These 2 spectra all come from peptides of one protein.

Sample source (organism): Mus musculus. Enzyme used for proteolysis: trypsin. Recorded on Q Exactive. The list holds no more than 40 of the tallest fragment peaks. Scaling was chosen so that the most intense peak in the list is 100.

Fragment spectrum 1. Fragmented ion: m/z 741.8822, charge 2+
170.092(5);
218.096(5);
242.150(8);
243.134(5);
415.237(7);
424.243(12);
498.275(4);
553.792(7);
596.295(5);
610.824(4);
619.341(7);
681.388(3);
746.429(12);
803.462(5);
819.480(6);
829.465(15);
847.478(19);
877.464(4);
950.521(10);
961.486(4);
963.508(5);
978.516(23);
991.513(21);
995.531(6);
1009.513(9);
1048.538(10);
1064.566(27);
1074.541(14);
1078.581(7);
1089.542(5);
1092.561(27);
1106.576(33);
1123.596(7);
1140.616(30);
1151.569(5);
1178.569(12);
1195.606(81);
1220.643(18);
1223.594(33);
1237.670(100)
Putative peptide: NMPPRLPANTMQL, 0.99
What each peak is:
170.092(5) ?;
218.096(5) a2;
242.150(8) y2-H2O;
243.134(5) y2-NH3;
415.237(7) ?;
424.243(12) ?;
498.275(4) ?;
553.792(7) ?;
596.295(5) b5;
610.824(4) y11-NH3²⁺;
619.341(7) y11²⁺;
681.388(3) ?;
746.429(12) ?;
803.462(5) ?;
819.480(6) ?;
829.465(15) ?;
847.478(19) ?;
877.464(4) b8;
950.521(10) ?;
961.486(4) ?;
963.508(5) ?;
978.516(23) ?;
991.513(21) b9;
995.531(6) ?;
1009.513(9) ?;
1048.538(10) ?;
1064.566(27) a10;
1074.541(14) b10-H2O;
1078.581(7) ?;
1089.542(5) ?;
1092.561(27) b10;
1106.576(33) ?;
1123.596(7) y10-NH3;
1140.616(30) y10;
1151.569(5) ?;
1178.569(12) ?;
1195.606(81) a11;
1220.643(18) y11-NH3;
1223.594(33) b11;
1237.670(100) y11

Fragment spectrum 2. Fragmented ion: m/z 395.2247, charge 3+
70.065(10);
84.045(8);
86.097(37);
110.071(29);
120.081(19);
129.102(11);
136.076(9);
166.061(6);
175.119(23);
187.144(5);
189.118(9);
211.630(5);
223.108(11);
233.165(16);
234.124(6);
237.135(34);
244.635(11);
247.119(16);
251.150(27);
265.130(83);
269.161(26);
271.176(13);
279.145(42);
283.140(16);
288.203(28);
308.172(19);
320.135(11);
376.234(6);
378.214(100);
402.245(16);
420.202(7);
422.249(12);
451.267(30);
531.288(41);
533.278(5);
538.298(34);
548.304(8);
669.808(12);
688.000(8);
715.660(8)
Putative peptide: IHGPQLSYLR, 0.99
What each peak is:
70.065(10) imm(P);
84.045(8) imm(Q-NH3);
86.097(37) imm(L/I);
110.071(29) imm(H);
120.081(19) ?;
129.102(11) ?;
136.076(9) imm(Y);
166.061(6) ?;
175.119(23) y1;
187.144(5) ?;
189.118(9) ?;
211.630(5) ?;
223.108(11) ?;
233.165(16) ?;
234.124(6) ?;
237.135(34) ?;
244.635(11) ?;
247.119(16) ?;
251.150(27) b2;
265.130(83) ?;
269.161(26) ?;
271.176(13) y2-NH3;
279.145(42) ?;
283.140(16) GPQ internal;
288.203(28) y2;
308.172(19) b3;
320.135(11) ?;
376.234(6) ?;
378.214(100) ?;
402.245(16) ?;
420.202(7) HGPQ internal;
422.249(12) ?;
451.267(30) y3;
531.288(41) ?;
533.278(5) b5;
538.298(34) y4;
548.304(8) ?;
669.808(12) ?;
688.000(8) ?;
715.660(8) ?

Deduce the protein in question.
Keratocan (Kera, O35367).

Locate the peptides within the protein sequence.
NMPPRLPANTMQL (207-219), IHGPQLSYLR (316-325).

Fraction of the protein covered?
23 of the 351 residues, or 7%.